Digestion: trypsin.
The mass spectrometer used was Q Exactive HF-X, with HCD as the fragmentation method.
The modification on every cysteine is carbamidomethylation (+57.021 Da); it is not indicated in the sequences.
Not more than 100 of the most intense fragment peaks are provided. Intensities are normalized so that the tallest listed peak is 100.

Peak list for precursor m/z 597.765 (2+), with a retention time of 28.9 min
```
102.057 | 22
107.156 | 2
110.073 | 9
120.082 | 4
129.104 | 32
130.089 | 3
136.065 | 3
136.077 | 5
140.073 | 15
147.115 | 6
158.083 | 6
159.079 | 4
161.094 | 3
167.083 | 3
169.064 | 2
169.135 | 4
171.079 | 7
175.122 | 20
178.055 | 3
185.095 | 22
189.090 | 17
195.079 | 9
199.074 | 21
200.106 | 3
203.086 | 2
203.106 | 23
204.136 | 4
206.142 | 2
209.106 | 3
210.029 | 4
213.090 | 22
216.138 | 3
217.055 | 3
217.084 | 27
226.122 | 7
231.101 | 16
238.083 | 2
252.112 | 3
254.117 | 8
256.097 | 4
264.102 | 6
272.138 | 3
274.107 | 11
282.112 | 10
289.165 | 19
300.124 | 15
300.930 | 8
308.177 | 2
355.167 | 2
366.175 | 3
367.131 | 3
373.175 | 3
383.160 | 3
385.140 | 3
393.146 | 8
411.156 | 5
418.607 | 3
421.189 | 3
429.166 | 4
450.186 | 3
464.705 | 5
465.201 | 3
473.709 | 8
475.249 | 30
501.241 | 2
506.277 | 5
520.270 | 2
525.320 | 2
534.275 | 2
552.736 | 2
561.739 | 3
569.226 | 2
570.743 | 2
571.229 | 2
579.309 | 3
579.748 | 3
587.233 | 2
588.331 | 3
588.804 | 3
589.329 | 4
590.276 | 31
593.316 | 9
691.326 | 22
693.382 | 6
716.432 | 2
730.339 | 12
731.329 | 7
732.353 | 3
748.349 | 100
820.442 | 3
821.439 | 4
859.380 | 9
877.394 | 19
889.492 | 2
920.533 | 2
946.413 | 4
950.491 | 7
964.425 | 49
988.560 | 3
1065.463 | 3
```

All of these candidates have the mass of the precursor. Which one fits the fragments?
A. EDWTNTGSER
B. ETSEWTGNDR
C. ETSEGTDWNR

Best fit: C
The counts of b and y ions that match are 2 for A, 6 for B and 9 for C.

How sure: very high
Peak annotations: y6 at 748.349, y8 at 964.425, y4 at 590.276, y3 at 475.249, int SE at 217.084, a2 at 203.106, a1 at 102.057, b2-H2O at 213.090, y5 at 691.326, int SE-H2O at 199.074, y1 at 175.122, y7 at 877.394, y2 at 289.165, int TS at 189.090, b2 at 231.101, b3-H2O at 300.124, y6-H2O at 730.339, int SEG at 274.107, y7-H2O at 859.380, y8-H2O 2+ at 473.709, int TS-H2O at 171.079, int SEG-H2O at 256.097, b4-H2O at 429.166, y8-H2O at 946.413, int GT at 159.079, y2-NH3 at 272.138, int TS-CO at 161.094, b6-H2O at 587.233